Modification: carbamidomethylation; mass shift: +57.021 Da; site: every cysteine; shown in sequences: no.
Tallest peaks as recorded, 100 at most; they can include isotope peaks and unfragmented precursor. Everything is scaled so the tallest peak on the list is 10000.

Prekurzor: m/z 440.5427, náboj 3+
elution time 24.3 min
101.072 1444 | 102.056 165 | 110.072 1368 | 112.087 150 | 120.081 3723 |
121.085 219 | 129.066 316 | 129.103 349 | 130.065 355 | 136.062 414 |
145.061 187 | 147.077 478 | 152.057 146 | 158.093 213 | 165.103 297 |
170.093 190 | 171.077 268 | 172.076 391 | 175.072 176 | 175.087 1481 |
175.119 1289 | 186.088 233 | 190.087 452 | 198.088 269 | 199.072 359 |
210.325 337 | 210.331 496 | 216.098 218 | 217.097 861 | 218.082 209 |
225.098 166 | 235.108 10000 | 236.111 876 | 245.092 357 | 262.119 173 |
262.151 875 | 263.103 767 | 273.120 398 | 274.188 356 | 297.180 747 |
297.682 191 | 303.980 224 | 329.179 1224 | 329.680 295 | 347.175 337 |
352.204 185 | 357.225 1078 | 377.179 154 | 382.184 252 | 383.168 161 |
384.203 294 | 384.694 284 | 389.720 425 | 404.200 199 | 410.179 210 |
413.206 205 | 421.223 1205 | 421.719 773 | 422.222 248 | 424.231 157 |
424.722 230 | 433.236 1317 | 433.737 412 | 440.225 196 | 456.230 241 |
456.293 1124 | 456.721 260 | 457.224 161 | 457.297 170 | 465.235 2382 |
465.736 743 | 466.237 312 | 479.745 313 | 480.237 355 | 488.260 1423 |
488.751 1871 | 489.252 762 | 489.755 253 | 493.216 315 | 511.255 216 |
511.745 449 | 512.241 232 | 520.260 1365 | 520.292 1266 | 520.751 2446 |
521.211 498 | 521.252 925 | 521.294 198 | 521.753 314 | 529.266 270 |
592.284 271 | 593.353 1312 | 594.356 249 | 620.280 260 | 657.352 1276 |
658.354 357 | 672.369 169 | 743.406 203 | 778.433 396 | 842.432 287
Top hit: DFQSGQHVM[Oxidation]VR [0.99]
PTMs: oxidation on M9; Elemental formula: C55H86N18O18S; Precursor error: -1.9 ppm; Explained intensity: 71%; Backbone bonds with an ion: 8 of 10; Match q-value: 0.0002; Protein: Vesicle-fusing ATPase (Nsf, P46460); Position in protein: 28-38; Taxon: Mus musculus; Order not shown by the fragments: D1-F2, G5-Q6
Identified fragments: y1 = 175.119 | y2 = 274.188 | y3 = 421.223 | y4 = 520.292 | y5 = 657.352 | y5(2+) = 329.179 | y7 = 842.432 | y7(2+) = 421.719 | y8(2+) = 465.235 | y9(2+) = 529.266 | b2 = 263.103 | y1-17 = 158.093 | y3-64 = 357.225 | y3-17 = 404.200 | y4-64 = 456.293 | y5-64 = 593.353 | y5-64(2+) = 297.180 | y6-17(2+) = 384.694 | y7-64 = 778.433 | y7-64(2+) = 389.720 | y7-17(2+) = 413.206 | y8-64(2+) = 433.236 | y8-18(2+) = 456.230 | y8-17(2+) = 456.721 | y9-18(2+) = 520.260 | y9-17(2+) = 520.751 | b2-18 = 245.092 | a2 = 235.108 | internal SG = 145.061 | internal GQ = 186.088 | internal QS-18 = 198.088 | internal QS = 216.098 | internal QSG = 273.120 | internal SGQH = 410.179 | immonium Q = 101.072 | immonium H = 110.072 | immonium R-17 = 112.087 | immonium F = 120.081 | immonium F isotope = 121.085 | a2 isotope = 236.111 | y5-64(2+) isotope = 297.682 | y5(2+) isotope = 329.680 | y7(2+) isotope = 422.222 | y8-64(2+) isotope = 433.737 | y8-17(2+) isotope = 457.224 | y4-64 isotope = 457.297 | y8(2+) isotope = 465.736 | y8(2+) 2nd isotope = 466.237 | y9-17(2+) isotope = 521.252 | y9-17(2+) 2nd isotope = 521.753 | y5-64 isotope = 594.356 | y5 isotope = 658.354

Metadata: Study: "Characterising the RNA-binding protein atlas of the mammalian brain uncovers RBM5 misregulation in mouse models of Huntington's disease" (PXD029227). Source organism: Mus musculus. Conditions of this sample: material: brain hemisphere dissociated cells; genotype: wild type (R6/2 littermate); treatment: UV cross-linked (254 nm); extract: oligo(dT) pull-down of RNA-bound peptides; method: Q Exactive HF, C18 nanoLC, DDA. Peptides were generated by digestion with trypsin. Fragmentation | HCD.